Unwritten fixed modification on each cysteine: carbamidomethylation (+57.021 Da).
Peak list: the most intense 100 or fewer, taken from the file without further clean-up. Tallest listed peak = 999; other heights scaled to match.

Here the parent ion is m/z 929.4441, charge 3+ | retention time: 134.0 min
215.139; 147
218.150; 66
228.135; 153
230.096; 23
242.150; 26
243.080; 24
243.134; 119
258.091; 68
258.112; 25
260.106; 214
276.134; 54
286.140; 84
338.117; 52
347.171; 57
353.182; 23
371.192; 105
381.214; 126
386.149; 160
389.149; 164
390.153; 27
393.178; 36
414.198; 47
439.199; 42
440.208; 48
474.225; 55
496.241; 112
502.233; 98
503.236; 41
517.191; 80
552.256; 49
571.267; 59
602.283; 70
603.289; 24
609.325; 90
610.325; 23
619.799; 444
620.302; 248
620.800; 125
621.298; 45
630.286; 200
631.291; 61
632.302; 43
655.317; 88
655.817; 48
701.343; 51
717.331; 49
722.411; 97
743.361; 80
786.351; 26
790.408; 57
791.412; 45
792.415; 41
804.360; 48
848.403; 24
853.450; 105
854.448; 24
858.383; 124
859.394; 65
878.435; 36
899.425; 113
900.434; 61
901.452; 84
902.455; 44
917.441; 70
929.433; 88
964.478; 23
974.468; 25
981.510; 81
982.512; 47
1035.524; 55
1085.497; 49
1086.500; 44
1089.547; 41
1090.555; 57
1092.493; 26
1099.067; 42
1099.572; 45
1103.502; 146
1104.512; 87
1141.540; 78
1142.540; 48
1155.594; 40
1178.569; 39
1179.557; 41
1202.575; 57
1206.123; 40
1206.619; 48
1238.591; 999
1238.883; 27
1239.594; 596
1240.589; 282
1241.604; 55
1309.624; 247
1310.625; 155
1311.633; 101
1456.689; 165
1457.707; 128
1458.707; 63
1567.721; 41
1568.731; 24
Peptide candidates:
1. MQELQSSIGEVQFAPCQMLLDYAK (0.99)
Elemental formula: C121H192N30O39S3
Theoretical neutral mass: 2785.3125 Da
Error: -0.7 ppm
Matched intensity: 80%
Source protein: Enoyl-CoA hydratase (NEMVEDRAFT_v1g195800, A7T5A3)
Position in protein: 374-397
Protein's organism: Nematostella vectensis
Measured neutral mass: 2785.310 Da
Fragment assignments: 1238.591 (y10); 1239.594 (y10 iso1); 619.799 (y10++); 1240.589 (y10 iso2); 620.302 (y10++ iso1); 1309.624 (y11); 260.106 (b2); 630.286 (b5); 1456.689 (y12); 389.149 (b3); 386.149 (internal PCQ); 1310.625 (y11 iso1); 228.135 (internal VQ); 215.139 (internal EL-CO); 1103.502 (b10); 381.214 (y3); 620.800 (y10++ iso2); 243.134 (internal EL); 899.425 (b8-H2O); 496.241 (y4); 853.450 (y7); 371.192 (internal QEL); 1311.633 (y11 iso2); 502.233 (b4); 722.411 (y6); 609.325 (y5); 655.317 (y11++); 1104.512 (b10 iso1); 286.140 (internal GEV); 981.510 (y8); 517.191 (internal PCQM); 743.361 (internal PCQMLL); 1141.540 (y9); 917.441 (b8); 258.091 (internal PC); 218.150 (y2); 900.434 (b8-H2O iso1); 631.291 (b5 iso1); 571.267 (y9++); 347.171 (internal QFA); 1202.575 (b11); 276.134 (internal QF); 717.331 (b6); 1085.497 (b10-H2O); 804.360 (b7); 655.817 (y11++ iso1); 1142.540 (y9 iso1); 414.198 (internal GEVQ); 982.512 (y8 iso1); 621.298 (y10++ iso3); 1086.500 (b10-H2O iso1); 503.236 (b4 iso1); 1567.721 (y13-NH3); 390.153 (b3 iso1); 242.150 (internal LQ); 786.351 (b7-H2O); 974.468 (b9); 854.448 (y7 iso1); 243.080 (b2-NH3); 1568.731 (y13-NH3 iso1); 964.478 (y8-NH3); 610.325 (y5 iso1); 353.182 (internal QEL-H2O); 230.096 (internal PC-CO)

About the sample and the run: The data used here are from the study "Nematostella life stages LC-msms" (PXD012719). Species: Nematostella vectensis. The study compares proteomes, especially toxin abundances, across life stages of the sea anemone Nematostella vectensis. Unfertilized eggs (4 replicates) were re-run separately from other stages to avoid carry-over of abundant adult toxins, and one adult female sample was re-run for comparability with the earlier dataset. Cleavage enzyme: trypsin. Fragmentation by HCD; spectra measured on Q Exactive.